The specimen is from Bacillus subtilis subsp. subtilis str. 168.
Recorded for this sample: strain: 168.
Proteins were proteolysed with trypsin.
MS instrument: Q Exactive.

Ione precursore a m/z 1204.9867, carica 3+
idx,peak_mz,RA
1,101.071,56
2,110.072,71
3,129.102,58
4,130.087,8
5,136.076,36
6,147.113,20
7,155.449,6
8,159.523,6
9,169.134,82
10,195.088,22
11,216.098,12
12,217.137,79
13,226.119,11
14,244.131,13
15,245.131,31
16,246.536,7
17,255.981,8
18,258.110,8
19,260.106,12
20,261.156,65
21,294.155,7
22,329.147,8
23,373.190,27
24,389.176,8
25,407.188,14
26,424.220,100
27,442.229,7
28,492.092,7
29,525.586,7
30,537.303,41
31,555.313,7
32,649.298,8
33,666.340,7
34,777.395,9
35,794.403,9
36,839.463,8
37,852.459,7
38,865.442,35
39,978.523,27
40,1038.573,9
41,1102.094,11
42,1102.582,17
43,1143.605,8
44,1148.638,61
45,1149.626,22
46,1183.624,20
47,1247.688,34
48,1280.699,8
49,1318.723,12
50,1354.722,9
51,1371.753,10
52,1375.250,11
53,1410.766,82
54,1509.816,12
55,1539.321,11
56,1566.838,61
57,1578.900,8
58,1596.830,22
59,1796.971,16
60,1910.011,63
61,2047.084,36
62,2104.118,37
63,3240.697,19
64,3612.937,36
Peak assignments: 147.113 [y1]; 261.156 [y2]; 424.220 [y3]; 537.303 [y4]; 666.340 [y5]; 794.403 [y6]; 865.442 [y7]; 978.523 [y8]; 1148.638 [y10]; 1247.688 [y11]; 1410.766 [y12]; 1509.816 [y13]; 1566.838 [y14]; 852.459 [y15^2]; 245.131 [b2]; 373.190 [b3]; 1796.971 [b16]; 1910.011 [b17]; 2047.084 [b18]; 2104.118 [b19]; 1102.094 [b20^2]; 1183.624 [b21^2]; 129.102 [y1-H2O]; 130.087 [y1-NH3]; 244.131 [y2-NH3]; 407.188 [y3-NH3]; 217.137 [a2]; 3612.937 [precursor]; 195.088 [int HG]; 216.098 [int QS]; 258.110 [int QE]; 260.106 [int MQ]; 294.155 [int HGV]; 329.147 [int AQE]; 442.229 [int LAQE]; 101.071 [imm(Q)]; 110.072 [imm(H)]; 136.076 [imm(Y)]
Candidates, best first:
* LMQSGEIINLILRDEAIHGVYVGLLAQEIYNK: near certain
Modified residues: none | Molecular formula: C163H266N42O48S | Monoisotopic mass: 3611.9385 Da | Error: -0.1 ppm | Matched intensity: 79% | Backbone bonds with an ion: 17 of 31 | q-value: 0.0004 | Protein: Ribonucleoside-diphosphate reductase subunit beta (nrdF, P50621) | Protein positions: 184-215 | Measured neutral mass: 3611.938 Da | Residues whose order the peaks leave open: L1-M2, S4-A16, G23-L24